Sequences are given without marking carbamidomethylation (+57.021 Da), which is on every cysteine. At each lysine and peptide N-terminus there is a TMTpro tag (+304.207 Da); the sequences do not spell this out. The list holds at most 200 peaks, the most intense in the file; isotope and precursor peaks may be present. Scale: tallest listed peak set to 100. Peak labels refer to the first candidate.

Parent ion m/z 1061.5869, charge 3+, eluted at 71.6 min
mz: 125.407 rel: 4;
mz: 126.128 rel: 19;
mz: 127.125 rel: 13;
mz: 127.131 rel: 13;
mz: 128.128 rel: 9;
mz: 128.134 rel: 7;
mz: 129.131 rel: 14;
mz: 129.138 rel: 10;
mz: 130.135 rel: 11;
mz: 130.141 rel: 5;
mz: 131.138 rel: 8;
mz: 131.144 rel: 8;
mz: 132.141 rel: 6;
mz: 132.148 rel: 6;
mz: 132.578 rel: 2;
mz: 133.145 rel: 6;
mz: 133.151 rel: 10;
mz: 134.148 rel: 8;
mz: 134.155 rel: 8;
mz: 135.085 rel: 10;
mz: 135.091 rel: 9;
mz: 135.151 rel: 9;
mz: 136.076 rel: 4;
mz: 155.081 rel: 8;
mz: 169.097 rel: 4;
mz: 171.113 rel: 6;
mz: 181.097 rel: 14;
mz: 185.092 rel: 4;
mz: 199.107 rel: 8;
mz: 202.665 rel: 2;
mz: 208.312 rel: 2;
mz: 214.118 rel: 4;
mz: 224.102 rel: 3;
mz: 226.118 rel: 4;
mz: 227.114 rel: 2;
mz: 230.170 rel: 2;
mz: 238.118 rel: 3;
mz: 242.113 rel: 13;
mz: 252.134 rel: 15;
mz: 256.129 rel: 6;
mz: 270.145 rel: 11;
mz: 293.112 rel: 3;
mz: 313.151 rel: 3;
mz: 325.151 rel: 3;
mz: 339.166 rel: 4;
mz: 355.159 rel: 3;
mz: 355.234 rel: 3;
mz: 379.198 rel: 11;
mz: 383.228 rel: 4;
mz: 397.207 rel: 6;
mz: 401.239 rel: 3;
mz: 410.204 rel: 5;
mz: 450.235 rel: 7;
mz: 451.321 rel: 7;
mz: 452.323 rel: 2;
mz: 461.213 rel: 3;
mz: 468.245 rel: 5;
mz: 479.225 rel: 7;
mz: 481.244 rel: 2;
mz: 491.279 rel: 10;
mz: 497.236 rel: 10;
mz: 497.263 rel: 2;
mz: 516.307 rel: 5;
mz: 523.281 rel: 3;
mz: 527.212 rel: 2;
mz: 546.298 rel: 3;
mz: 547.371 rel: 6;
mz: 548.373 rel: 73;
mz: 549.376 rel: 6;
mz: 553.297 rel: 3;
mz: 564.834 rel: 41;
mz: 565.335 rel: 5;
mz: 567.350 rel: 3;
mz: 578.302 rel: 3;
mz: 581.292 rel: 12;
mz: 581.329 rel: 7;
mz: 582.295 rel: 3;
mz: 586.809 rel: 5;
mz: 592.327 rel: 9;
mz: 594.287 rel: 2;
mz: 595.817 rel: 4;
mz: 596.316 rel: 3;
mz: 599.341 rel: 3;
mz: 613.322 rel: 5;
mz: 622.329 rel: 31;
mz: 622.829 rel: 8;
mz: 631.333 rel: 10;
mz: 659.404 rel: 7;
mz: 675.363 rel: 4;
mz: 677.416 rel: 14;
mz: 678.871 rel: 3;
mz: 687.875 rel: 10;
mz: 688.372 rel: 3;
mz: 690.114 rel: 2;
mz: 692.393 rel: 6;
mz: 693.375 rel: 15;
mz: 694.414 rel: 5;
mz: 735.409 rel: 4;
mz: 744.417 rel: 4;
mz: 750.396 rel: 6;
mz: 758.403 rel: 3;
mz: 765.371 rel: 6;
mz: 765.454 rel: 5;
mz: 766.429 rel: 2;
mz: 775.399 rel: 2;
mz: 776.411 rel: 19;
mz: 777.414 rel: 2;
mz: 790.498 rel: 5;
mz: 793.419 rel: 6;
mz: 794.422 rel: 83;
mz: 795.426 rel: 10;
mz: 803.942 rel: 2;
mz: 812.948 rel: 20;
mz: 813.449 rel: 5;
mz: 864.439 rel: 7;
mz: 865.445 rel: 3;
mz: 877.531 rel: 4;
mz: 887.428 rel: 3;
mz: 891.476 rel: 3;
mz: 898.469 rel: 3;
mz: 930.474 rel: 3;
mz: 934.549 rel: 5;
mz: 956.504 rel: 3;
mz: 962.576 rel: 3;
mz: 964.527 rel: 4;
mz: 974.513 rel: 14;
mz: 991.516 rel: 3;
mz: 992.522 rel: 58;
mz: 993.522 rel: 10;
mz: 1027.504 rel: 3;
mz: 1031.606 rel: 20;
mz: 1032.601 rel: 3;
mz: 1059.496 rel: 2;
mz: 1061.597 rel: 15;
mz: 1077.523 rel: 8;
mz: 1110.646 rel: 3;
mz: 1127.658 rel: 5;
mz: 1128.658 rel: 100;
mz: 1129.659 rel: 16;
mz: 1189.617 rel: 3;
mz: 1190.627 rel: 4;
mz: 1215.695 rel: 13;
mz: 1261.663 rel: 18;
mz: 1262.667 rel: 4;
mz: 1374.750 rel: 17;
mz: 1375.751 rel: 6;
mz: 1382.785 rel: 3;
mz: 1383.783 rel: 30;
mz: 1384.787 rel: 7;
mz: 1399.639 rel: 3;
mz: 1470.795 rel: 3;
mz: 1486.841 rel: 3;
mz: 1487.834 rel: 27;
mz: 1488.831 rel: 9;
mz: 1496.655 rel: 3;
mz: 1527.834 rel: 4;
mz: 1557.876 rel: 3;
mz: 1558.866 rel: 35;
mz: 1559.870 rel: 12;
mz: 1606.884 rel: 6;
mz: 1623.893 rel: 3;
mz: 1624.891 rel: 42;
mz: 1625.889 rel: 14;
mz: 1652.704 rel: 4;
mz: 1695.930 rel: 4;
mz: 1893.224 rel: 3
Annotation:
ion	m/z
y8	1128.658
b5	794.422
y2	548.373
b7	992.522
y14	1624.891
y8²⁺	564.834
b13	1558.866
y11	1383.783
b12	1487.834
y7	1031.606
y14²⁺	812.948
tag reporter	126.128
b5-H2O	776.411
b10	1261.663
b11	1374.750
y8+i	1129.659
int(PPG)	252.134
b4	693.375
tag reporter	129.131
y3	677.416
int(TP-H2O)	181.097
b7-H2O	974.513
y14+i	1625.889
int(PGS)	242.113
tag reporter	127.125
tag reporter	127.131
y9	1215.695
int(PPGSLE)	581.292
b13+i	1559.870
tag reporter	130.135
int(PTA)	270.145
int(PGSPAS)	497.236
b5+i	795.426
tag reporter	133.151
tag reporter	129.138
b7+i	993.522
b2	491.279
b12+i	1488.831
b3	592.327
tag reporter	128.128
tag reporter	135.151
tag reporter	131.144
int(PG)	155.081
tag reporter	131.138
tag reporter	134.148
int(TP)	199.107
tag reporter	134.155
tag reporter	128.134
y1	451.321
int(PTPTAI)	581.329
y3-H2O	659.404
int(PASPP)	450.235
y11+i	1384.787
tag reporter	132.141
tag reporter	132.148
tag reporter	133.145
y2+i	549.376
y11²⁺	692.393
int(SPA)	256.129
y14-H2O	1606.884
int(TP-CO)	171.113
b11+i	1375.751
int(TPTP)	397.207
y4	790.498
int(PTPTA)	468.245
y8²⁺+i	565.335
y14²⁺+i	813.449
y6	934.549
y7²⁺	516.307
tag reporter	130.141
int(PGSPA)	410.204
int(AP)	169.097
int(PTAI)	383.228
a7	964.527
int(PGSP)	339.166
int(APG)	226.118
y15	1695.930
y5	877.531
b4-H2O	675.363
int(SP)	185.092
b9	1190.627
y13	1527.834
b10+i	1262.667
y8-H2O	1110.646
int(SPA-H2O)	238.118
y7+i	1032.601
int(PPGSLE)+i	582.295
int(PGS-H2O)	224.102
y9-H2O²⁺	599.341
int(PTAILA)	567.350
int(APGS)	313.151
b6	891.476
y1+i	452.323
b5-H2O+i	777.414
y14-H2O²⁺	803.942
a5	766.429
Top candidate: ADTTTPTPTAILAPGSPASPPGSLEPK (0.99)
Modified residues: only the fixed ones
Chemical formula: C129[13C]14H234N30[15N]4O46
Theoretical neutral mass: 3181.7368 Da
Precursor mass error: +0.7 ppm
Intensity explained: 79%
Bonds covered: 22 of 26
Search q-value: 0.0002
Taxon: Mus musculus
Neutral mass: 3181.739 Da

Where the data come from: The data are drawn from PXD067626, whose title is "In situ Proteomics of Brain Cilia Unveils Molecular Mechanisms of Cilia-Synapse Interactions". The sample was obtained from Mus musculus. Sample conditions: extract: streptavidin-enriched biotinylated proteins; fraction: fraction 6. Proteins were proteolysed with trypsin. Ions fragmented via HCD.